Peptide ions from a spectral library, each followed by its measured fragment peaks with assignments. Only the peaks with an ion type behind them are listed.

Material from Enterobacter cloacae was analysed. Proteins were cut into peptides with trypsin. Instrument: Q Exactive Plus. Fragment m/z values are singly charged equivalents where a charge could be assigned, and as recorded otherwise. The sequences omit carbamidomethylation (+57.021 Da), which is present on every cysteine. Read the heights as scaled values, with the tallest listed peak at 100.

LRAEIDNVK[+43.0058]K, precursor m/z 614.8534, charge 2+
86.097; 28% (immonium L/I) | 87.056; 4% (immonium N) | 102.055; 6% (immonium E) | 129.103; 100% (y1-H2O) | 130.087; 23% (y1-NH3)
147.113; 46% (y1) | 253.166; 8% (b2-NH3) | 270.194; 3% (b2) | 301.187; 19% (y2-NH3) | 318.214; 16% (y2)
470.275; 5% (b4) | 514.300; 7% (y4-NH3) | 583.361; 5% (b5) | 698.386; 49% (b6) | 812.427; 80% (b7)
883.500; 60% (a8) | 911.495; 71% (b8) | 1065.568; 17% (b9-NH3) | 1082.603; 7% (b9)
Posterior probability: 90%